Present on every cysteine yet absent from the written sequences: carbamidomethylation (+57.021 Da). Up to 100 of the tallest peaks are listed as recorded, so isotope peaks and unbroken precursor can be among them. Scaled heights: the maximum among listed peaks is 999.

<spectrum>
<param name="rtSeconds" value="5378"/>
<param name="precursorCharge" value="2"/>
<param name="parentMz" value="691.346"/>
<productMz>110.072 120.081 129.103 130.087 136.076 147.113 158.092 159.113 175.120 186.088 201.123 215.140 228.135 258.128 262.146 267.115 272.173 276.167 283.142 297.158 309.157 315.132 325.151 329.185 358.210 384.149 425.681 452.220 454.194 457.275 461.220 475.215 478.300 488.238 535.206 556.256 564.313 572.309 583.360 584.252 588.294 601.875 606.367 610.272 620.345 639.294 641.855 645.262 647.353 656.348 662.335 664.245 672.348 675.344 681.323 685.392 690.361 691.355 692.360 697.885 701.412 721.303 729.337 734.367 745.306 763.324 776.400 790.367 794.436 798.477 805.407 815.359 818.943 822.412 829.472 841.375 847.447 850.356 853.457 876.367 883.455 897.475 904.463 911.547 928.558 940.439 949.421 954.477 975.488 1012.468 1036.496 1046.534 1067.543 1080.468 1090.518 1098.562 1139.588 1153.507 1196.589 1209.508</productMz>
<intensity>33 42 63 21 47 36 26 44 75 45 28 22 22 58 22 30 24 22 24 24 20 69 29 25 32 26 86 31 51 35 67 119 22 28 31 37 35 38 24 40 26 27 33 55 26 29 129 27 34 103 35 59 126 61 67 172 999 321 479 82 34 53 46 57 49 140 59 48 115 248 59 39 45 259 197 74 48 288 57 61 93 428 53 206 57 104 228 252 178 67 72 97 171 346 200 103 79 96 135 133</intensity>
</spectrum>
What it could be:
1. NAELCSTGAFALK, 0.90
Molecular formula: C59H96N16O20S; Monoisotopic mass: 1380.6708 Da; Explained intensity: 11%; Backbone bonds with an ion: 7 of 12; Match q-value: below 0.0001; Protein match: Uncharacterized protein (BN1205_036570, V4ZBB4); Observed mass: 1380.677 Da; Order not fixed by the main ion series: N1-A2, S6-T7, G8-A9, F10-L12
Annotation: 120.081 is immonium F | 129.103 is y1-H2O | 130.087 is y1-NH3 | 147.113 is y1 | 158.092 is a2 | 186.088 is b2 | 315.132 is b3 | 478.300 is y4 | 606.367 is y6 | 794.436 is y8 | 954.477 is y9 | 1067.543 is y10 | 1196.589 is y11

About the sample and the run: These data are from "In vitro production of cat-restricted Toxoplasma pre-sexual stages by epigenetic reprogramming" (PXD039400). Organisms in this study: Homo sapiens and Toxoplasma gondii RH. Sample conditions: strain: RH AP2XII-1 mAID / AP2XI-2 mAID; material: infected human foreskin fibroblast cells; genotype: AP2XII-1 and AP2XI-2 conditional double knockdown (auxin-inducible degron); treatment: indole-3-acetic acid (AP2 depletion); time: 48 h; medium: DMEM with 10% fetal bovine serum. The digest was prepared with trypsin. Instrument for these spectra: Q Exactive HF.